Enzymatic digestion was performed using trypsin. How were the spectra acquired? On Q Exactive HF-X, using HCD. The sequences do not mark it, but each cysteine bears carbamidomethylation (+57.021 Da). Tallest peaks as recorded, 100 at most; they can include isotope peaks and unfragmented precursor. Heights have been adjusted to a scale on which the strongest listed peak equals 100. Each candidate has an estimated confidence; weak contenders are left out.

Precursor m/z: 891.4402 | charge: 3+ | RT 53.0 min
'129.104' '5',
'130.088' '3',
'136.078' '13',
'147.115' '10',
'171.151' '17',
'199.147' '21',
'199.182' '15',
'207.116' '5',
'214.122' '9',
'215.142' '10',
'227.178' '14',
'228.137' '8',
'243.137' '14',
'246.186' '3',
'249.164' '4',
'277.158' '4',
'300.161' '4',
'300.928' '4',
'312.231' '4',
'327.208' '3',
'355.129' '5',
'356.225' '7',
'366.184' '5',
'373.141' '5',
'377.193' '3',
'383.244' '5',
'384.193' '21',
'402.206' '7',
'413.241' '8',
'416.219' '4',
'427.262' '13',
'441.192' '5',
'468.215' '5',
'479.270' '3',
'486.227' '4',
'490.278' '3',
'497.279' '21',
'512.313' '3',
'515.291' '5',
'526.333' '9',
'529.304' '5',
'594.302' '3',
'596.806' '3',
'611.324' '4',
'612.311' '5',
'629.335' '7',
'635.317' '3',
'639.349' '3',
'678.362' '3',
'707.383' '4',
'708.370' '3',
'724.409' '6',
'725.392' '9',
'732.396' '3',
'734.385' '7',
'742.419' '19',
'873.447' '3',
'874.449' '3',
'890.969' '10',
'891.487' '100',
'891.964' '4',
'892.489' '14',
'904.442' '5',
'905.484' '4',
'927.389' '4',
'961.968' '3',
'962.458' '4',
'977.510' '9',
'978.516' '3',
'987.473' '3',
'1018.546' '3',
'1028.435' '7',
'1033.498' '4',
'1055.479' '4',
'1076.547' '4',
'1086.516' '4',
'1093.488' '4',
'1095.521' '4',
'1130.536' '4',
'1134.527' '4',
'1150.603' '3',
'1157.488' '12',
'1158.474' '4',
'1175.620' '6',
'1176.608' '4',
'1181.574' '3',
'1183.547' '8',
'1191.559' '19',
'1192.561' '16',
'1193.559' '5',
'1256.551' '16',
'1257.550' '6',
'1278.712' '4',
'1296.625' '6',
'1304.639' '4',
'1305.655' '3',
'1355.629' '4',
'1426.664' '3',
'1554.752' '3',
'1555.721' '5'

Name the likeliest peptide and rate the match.
VVLTASQGQSFSYIGTEGDWYHVK
Match confidence: good

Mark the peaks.
129.104 [y1-H2O]; 130.088 [y1-NH3]; 136.078 [imm. Y]; 147.115 [y1]; 171.151 [a2]; 199.147 [b2]; 246.186 [y2]; 312.231 [b3]; 383.244 [y3]; 732.396 [y5]; 904.442 [y7]; 987.473 [y17++]; 1033.498 [y8]; 1086.516 [y19-NH3++]; 1130.536 [y20++]; 1134.527 [y9]; 1191.559 [y10]; 1192.561 [y10 isotope]; 1193.559 [y10 2nd isotope]; 1304.639 [y11]; 1554.752 [y13]

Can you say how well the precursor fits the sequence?
The m/z calculates to 891.4379, so the error is +2.6 ppm.

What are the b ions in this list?
b2 and b3.